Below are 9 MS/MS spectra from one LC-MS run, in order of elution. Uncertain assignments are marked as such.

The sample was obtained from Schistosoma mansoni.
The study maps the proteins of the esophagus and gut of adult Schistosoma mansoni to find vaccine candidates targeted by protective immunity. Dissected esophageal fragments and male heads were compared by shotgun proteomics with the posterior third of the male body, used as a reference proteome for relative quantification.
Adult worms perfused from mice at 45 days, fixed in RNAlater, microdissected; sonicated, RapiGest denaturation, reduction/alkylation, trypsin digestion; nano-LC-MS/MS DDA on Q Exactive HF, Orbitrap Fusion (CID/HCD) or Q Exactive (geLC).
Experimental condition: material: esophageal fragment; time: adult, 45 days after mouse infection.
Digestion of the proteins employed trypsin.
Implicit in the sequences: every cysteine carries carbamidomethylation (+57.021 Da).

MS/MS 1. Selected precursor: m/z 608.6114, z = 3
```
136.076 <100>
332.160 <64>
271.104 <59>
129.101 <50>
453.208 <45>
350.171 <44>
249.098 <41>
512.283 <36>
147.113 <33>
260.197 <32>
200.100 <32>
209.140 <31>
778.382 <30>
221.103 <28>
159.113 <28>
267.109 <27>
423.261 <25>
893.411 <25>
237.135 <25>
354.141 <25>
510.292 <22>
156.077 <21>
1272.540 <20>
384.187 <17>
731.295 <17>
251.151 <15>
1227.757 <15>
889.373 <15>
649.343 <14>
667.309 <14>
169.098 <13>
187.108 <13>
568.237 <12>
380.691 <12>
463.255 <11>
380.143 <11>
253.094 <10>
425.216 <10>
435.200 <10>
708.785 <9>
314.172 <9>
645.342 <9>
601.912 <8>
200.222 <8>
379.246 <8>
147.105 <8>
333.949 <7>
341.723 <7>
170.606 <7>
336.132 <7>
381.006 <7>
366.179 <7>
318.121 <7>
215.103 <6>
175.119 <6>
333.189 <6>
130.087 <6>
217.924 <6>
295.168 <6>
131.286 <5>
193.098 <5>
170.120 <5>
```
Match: VSEHVDTYDEHKLHD (99%)
PTMs: none | Monoisotopic mass: 1822.8122 Da | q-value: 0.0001
Assigned peaks:
```
136.076 <100> Y immonium
332.160 <64> unknown
271.104 <59> y2
129.101 <50> unknown
453.208 <45> b4
350.171 <44> unknown
249.098 <41> unknown
512.283 <36> y4
147.113 <33> unknown
260.197 <32> unknown
200.100 <32> unknown
209.140 <31> unknown
778.382 <30> y6
221.103 <28> unknown
159.113 <28> a2
267.109 <27> unknown
423.261 <25> unknown
893.411 <25> y7
237.135 <25> unknown
354.141 <25> SEH internal
510.292 <22> unknown
156.077 <21> unknown
1272.540 <20> y10
384.187 <17> y3
731.295 <17> unknown
251.151 <15> unknown
1227.757 <15> unknown
889.373 <15> unknown
649.343 <14> y5
667.309 <14> b6
169.098 <13> b2-H2O
187.108 <13> b2
568.237 <12> unknown
380.691 <12> y6-H2O++
463.255 <11> unknown
380.143 <11> DTY internal
253.094 <10> y2-H2O
425.216 <10> a4
435.200 <10> b4-H2O
708.785 <9> unknown
314.172 <9> unknown
645.342 <9> unknown
601.912 <8> unknown
200.222 <8> unknown
379.246 <8> HKL internal
147.105 <8> unknown
333.949 <7> unknown
341.723 <7> unknown
170.606 <7> unknown
336.132 <7> SEH-H2O internal
381.006 <7> unknown
366.179 <7> y3-H2O
318.121 <7> unknown
215.103 <6> unknown
175.119 <6> unknown
333.189 <6> unknown
130.087 <6> unknown
217.924 <6> unknown
295.168 <6> unknown
131.286 <5> unknown
193.098 <5> unknown
170.120 <5> unknown
```

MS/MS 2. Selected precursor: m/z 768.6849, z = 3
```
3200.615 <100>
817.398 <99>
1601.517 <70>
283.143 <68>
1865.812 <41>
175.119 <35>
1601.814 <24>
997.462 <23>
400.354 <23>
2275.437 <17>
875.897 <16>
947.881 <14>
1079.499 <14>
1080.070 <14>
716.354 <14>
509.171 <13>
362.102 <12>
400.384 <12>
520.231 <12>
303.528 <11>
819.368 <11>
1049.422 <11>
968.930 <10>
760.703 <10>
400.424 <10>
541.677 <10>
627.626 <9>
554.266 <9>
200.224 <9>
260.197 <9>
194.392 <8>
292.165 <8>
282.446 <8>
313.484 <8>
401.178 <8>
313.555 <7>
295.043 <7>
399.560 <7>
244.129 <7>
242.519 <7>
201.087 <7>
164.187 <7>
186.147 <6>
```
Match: FYKDDSSMIREDTPVCGQR (90%)
PTMs: only the fixed ones | Monoisotopic mass: 2303.0311 Da | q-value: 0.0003
Assigned peaks:
```
3200.615 <100> unknown
817.398 <99> y7
1601.517 <70> unknown
283.143 <68> a2
1865.812 <41> y16
175.119 <35> y1
1601.814 <24> unknown
997.462 <23> y17++
400.354 <23> unknown
2275.437 <17> unknown
875.897 <16> y15++
947.881 <14> unknown
1079.499 <14> unknown
1080.070 <14> unknown
716.354 <14> y6
509.171 <13> unknown
362.102 <12> unknown
400.384 <12> unknown
520.231 <12> y4
303.528 <11> unknown
819.368 <11> unknown
1049.422 <11> unknown
968.930 <10> unknown
760.703 <10> unknown
400.424 <10> unknown
541.677 <10> unknown
627.626 <9> unknown
554.266 <9> b4
200.224 <9> unknown
260.197 <9> unknown
194.392 <8> unknown
292.165 <8> unknown
282.446 <8> unknown
313.484 <8> unknown
401.178 <8> RED internal
313.555 <7> unknown
295.043 <7> unknown
399.560 <7> unknown
244.129 <7> unknown
242.519 <7> unknown
201.087 <7> unknown
164.187 <7> unknown
186.147 <6> unknown
```

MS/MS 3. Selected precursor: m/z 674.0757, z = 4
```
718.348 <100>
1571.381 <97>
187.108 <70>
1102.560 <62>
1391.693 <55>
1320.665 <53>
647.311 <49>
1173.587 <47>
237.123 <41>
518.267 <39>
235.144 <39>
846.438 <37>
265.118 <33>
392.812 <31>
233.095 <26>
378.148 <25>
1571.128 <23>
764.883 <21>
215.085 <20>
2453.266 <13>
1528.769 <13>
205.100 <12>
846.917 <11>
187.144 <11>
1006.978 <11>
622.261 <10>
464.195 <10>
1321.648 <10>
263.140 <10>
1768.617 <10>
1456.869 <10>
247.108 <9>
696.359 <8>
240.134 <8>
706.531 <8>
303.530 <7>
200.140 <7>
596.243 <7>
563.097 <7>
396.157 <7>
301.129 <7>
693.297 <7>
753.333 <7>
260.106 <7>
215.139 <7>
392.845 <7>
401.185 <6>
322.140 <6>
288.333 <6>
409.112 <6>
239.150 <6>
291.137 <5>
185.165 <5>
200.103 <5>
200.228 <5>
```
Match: SVMTYVSAYYHAFAGAQKAESAANR (90%)
PTMs: none | Monoisotopic mass: 2692.2704 Da | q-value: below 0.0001
Assigned peaks:
```
718.348 <100> y7
1571.381 <97> unknown
187.108 <70> b2
1102.560 <62> y11
1391.693 <55> y14
1320.665 <53> y13
647.311 <49> y6
1173.587 <47> y12
237.123 <41> TY-CO internal
518.267 <39> y5
235.144 <39> YV-CO internal
846.438 <37> y8
265.118 <33> TY internal
392.812 <31> unknown
233.095 <26> MT internal
378.148 <25> MTY-H2O internal
1571.128 <23> unknown
764.883 <21> y15++
215.085 <20> MT-H2O internal
2453.266 <13> unknown
1528.769 <13> y15
205.100 <12> MT-CO internal
846.917 <11> unknown
187.144 <11> unknown
1006.978 <11> y19++
622.261 <10> unknown
464.195 <10> YYH internal
1321.648 <10> unknown
263.140 <10> YV internal
1768.617 <10> unknown
1456.869 <10> unknown
247.108 <9> TY-H2O internal
696.359 <8> y14++
240.134 <8> unknown
706.531 <8> unknown
303.530 <7> unknown
200.140 <7> KA internal
596.243 <7> unknown
563.097 <7> unknown
396.157 <7> MTY internal
301.129 <7> YH internal
693.297 <7> unknown
753.333 <7> unknown
260.106 <7> unknown
215.139 <7> unknown
392.845 <7> unknown
401.185 <6> b4-H2O
322.140 <6> SAY internal
288.333 <6> unknown
409.112 <6> unknown
239.150 <6> unknown
291.137 <5> unknown
185.165 <5> unknown
200.103 <5> AQ internal
200.228 <5> unknown
```

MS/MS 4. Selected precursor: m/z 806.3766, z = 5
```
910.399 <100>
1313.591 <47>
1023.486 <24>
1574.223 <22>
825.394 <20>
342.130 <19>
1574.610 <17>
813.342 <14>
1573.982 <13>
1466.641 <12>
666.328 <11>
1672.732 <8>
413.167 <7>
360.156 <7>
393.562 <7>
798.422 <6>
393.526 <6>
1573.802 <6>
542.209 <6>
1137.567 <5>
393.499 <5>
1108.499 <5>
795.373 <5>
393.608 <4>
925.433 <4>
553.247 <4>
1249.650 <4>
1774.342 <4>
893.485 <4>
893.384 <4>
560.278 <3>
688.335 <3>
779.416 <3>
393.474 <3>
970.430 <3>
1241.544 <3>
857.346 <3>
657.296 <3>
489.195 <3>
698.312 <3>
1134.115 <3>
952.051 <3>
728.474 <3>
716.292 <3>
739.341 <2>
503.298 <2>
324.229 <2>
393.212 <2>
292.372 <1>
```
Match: LLPPPTCIEDIPEDAESVELHPFDPEFDHQQQER (60%)
Assigned peaks:
```
910.399 <100> unknown
1313.591 <47> y10
1023.486 <24> unknown
1574.223 <22> unknown
825.394 <20> y6
342.130 <19> PED internal
1574.610 <17> unknown
813.342 <14> unknown
1573.982 <13> unknown
1466.641 <12> unknown
666.328 <11> PPPTCI internal
1672.732 <8> y13
413.167 <7> PEDA internal
360.156 <7> PFD internal
393.562 <7> unknown
798.422 <6> unknown
393.526 <6> unknown
1573.802 <6> unknown
542.209 <6> PEDAE internal
1137.567 <5> unknown
393.499 <5> unknown
1108.499 <5> unknown
795.373 <5> unknown
393.608 <4> unknown
925.433 <4> unknown
553.247 <4> PPPTC internal
1249.650 <4> b11
1774.342 <4> unknown
893.485 <4> unknown
893.384 <4> unknown
560.278 <3> y4
688.335 <3> y5
779.416 <3> b7
393.474 <3> unknown
970.430 <3> unknown
1241.544 <3> unknown
857.346 <3> unknown
657.296 <3> y10++
489.195 <3> FDPE internal
698.312 <3> PPTCIE internal
1134.115 <3> unknown
952.051 <3> unknown
728.474 <3> unknown
716.292 <3> PTCIED internal
739.341 <2> unknown
503.298 <2> unknown
324.229 <2> b3
393.212 <2> PPPT internal
292.372 <1> unknown
```

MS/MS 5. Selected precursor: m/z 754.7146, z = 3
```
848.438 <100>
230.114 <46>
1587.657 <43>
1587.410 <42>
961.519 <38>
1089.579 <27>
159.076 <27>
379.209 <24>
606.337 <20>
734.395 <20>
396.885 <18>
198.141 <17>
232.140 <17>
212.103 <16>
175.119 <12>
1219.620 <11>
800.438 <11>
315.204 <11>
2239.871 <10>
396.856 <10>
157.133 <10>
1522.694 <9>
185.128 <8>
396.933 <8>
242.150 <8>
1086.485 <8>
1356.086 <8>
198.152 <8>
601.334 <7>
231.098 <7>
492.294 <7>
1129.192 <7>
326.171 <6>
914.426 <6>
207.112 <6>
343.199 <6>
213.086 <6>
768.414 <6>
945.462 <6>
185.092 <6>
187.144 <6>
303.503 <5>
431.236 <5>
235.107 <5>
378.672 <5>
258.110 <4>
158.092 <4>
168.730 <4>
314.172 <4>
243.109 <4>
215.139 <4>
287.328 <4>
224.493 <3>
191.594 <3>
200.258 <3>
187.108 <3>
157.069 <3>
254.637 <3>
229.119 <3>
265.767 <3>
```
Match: SAAIQTEETLEQINQNIFGR (99%)
PTMs: none | Monoisotopic mass: 2261.1288 Da | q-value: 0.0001
Assigned peaks:
```
848.438 <100> y7
230.114 <46> b3
1587.657 <43> unknown
1587.410 <42> unknown
961.519 <38> y8
1089.579 <27> y9
159.076 <27> b2
379.209 <24> y3
606.337 <20> y5
734.395 <20> y6
396.885 <18> unknown
198.141 <17> unknown
232.140 <17> y2
212.103 <16> b3-H2O
175.119 <12> y1
1219.620 <11> unknown
800.438 <11> unknown
315.204 <11> a4
2239.871 <10> unknown
396.856 <10> unknown
157.133 <10> AI-CO internal
1522.694 <9> unknown
185.128 <8> AI internal
396.933 <8> unknown
242.150 <8> IQ internal
1086.485 <8> unknown
1356.086 <8> unknown
198.152 <8> unknown
601.334 <7> unknown
231.098 <7> TE internal
492.294 <7> y4
1129.192 <7> unknown
326.171 <6> unknown
914.426 <6> unknown
207.112 <6> unknown
343.199 <6> b4
213.086 <6> TE-H2O internal
768.414 <6> unknown
945.462 <6> unknown
185.092 <6> unknown
187.144 <6> TL-CO internal
303.503 <5> unknown
431.236 <5> unknown
235.107 <5> unknown
378.672 <5> unknown
258.110 <4> EQ internal
158.092 <4> y1-NH3
168.730 <4> unknown
314.172 <4> unknown
243.109 <4> NQ internal
215.139 <4> TL internal
287.328 <4> unknown
224.493 <3> unknown
191.594 <3> unknown
200.258 <3> unknown
187.108 <3> unknown
157.069 <3> unknown
254.637 <3> unknown
229.119 <3> unknown
265.767 <3> unknown
```

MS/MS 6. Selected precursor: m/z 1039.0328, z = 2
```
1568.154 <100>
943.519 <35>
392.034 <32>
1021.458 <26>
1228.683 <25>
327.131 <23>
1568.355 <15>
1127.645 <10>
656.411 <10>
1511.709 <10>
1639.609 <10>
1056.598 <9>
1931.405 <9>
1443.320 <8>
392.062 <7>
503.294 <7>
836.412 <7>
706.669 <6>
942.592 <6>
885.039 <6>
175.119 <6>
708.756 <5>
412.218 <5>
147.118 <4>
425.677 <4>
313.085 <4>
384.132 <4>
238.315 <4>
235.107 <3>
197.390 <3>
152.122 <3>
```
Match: DFFPNDITALGTEAPLISR (90%)
PTMs: none | Monoisotopic mass: 2076.0528 Da | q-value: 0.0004
Assigned peaks:
```
1568.154 <100> unknown
943.519 <35> y9
392.034 <32> unknown
1021.458 <26> b9
1228.683 <25> y12
327.131 <23> PND internal
1568.355 <15> unknown
1127.645 <10> y11
656.411 <10> y6
1511.709 <10> unknown
1639.609 <10> unknown
1056.598 <9> y10
1931.405 <9> unknown
1443.320 <8> unknown
392.062 <7> unknown
503.294 <7> unknown
836.412 <7> unknown
706.669 <6> unknown
942.592 <6> unknown
885.039 <6> unknown
175.119 <6> y1
708.756 <5> unknown
412.218 <5> unknown
147.118 <4> unknown
425.677 <4> unknown
313.085 <4> unknown
384.132 <4> unknown
238.315 <4> unknown
235.107 <3> a2
197.390 <3> unknown
152.122 <3> unknown
```

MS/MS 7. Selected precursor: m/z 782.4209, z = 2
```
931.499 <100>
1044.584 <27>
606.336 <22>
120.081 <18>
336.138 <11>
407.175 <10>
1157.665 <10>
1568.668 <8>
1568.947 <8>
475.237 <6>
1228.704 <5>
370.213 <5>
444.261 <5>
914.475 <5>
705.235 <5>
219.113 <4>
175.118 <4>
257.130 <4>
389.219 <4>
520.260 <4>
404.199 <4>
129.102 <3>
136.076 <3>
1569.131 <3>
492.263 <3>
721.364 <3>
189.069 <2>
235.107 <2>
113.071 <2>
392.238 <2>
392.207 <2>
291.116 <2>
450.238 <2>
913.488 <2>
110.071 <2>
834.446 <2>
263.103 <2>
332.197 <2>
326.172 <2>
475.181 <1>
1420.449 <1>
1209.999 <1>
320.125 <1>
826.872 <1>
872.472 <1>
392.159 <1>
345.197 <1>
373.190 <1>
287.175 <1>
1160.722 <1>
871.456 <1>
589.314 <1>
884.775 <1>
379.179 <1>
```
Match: GMFALLPLDNFGLR (99%)
PTMs: none | Monoisotopic mass: 1562.8279 Da | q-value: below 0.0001
Assigned peaks:
```
931.499 <100> y8
1044.584 <27> y9
606.336 <22> y5
120.081 <18> F immonium
336.138 <11> b3
407.175 <10> b4
1157.665 <10> y10
1568.668 <8> unknown
1568.947 <8> unknown
475.237 <6> unknown
1228.704 <5> y11
370.213 <5> unknown
444.261 <5> unknown
914.475 <5> y8-NH3
705.235 <5> unknown
219.113 <4> FA internal
175.118 <4> y1
257.130 <4> unknown
389.219 <4> unknown
520.260 <4> b5
404.199 <4> unknown
129.102 <3> unknown
136.076 <3> unknown
1569.131 <3> unknown
492.263 <3> a5
721.364 <3> y6
189.069 <2> b2
235.107 <2> unknown
113.071 <2> unknown
392.238 <2> unknown
392.207 <2> unknown
291.116 <2> unknown
450.238 <2> unknown
913.488 <2> y8-H2O
110.071 <2> unknown
834.446 <2> y7
263.103 <2> unknown
332.197 <2> FAL internal
326.172 <2> PLD internal
475.181 <1> unknown
1420.449 <1> unknown
1209.999 <1> unknown
320.125 <1> unknown
826.872 <1> unknown
872.472 <1> unknown
392.159 <1> unknown
345.197 <1> unknown
373.190 <1> unknown
287.175 <1> unknown
1160.722 <1> unknown
871.456 <1> unknown
589.314 <1> y5-NH3
884.775 <1> unknown
379.179 <1> a4
```

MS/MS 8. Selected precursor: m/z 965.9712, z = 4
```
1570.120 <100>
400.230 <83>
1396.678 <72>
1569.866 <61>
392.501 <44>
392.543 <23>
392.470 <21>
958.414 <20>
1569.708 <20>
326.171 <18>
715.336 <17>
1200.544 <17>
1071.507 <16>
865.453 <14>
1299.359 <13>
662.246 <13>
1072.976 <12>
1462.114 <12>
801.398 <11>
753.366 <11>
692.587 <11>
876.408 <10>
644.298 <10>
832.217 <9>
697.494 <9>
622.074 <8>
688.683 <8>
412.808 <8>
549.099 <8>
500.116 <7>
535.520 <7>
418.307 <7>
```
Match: KSNFFQLVAEDGIQLTDCGDIIPVELNEAEDPQR (60%)
Assigned peaks:
```
1570.120 <100> unknown
400.230 <83> y3
1396.678 <72> y12
1569.866 <61> unknown
392.501 <44> unknown
392.543 <23> unknown
392.470 <21> unknown
958.414 <20> y8
1569.708 <20> unknown
326.171 <18> PVE internal
715.336 <17> y6
1200.544 <17> y10
1071.507 <16> y9
865.453 <14> b7
1299.359 <13> unknown
662.246 <13> unknown
1072.976 <12> unknown
1462.114 <12> unknown
801.398 <11> unknown
753.366 <11> unknown
692.587 <11> unknown
876.408 <10> unknown
644.298 <10> y5
832.217 <9> unknown
697.494 <9> unknown
622.074 <8> unknown
688.683 <8> unknown
412.808 <8> unknown
549.099 <8> unknown
500.116 <7> unknown
535.520 <7> unknown
418.307 <7> unknown
```

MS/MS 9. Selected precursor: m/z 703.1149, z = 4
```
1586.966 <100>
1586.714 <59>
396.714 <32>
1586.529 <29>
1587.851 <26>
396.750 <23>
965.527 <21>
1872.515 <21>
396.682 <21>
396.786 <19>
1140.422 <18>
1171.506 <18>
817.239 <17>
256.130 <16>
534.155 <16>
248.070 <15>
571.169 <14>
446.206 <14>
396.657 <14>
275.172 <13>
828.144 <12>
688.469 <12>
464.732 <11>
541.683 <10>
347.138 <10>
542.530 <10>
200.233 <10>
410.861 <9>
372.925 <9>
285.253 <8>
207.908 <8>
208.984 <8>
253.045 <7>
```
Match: SCVVVSGATTAIEIAEQQFTEVTIGAK (60%)
Assigned peaks:
```
1586.966 <100> unknown
1586.714 <59> unknown
396.714 <32> unknown
1586.529 <29> unknown
1587.851 <26> unknown
396.750 <23> unknown
965.527 <21> y9
1872.515 <21> unknown
396.682 <21> unknown
396.786 <19> unknown
1140.422 <18> unknown
1171.506 <18> unknown
817.239 <17> unknown
256.130 <16> unknown
534.155 <16> unknown
248.070 <15> b2
571.169 <14> unknown
446.206 <14> b4
396.657 <14> unknown
275.172 <13> y3
828.144 <12> unknown
688.469 <12> unknown
464.732 <11> unknown
541.683 <10> unknown
347.138 <10> b3
542.530 <10> unknown
200.233 <10> unknown
410.861 <9> unknown
372.925 <9> unknown
285.253 <8> unknown
207.908 <8> unknown
208.984 <8> unknown
253.045 <7> unknown
```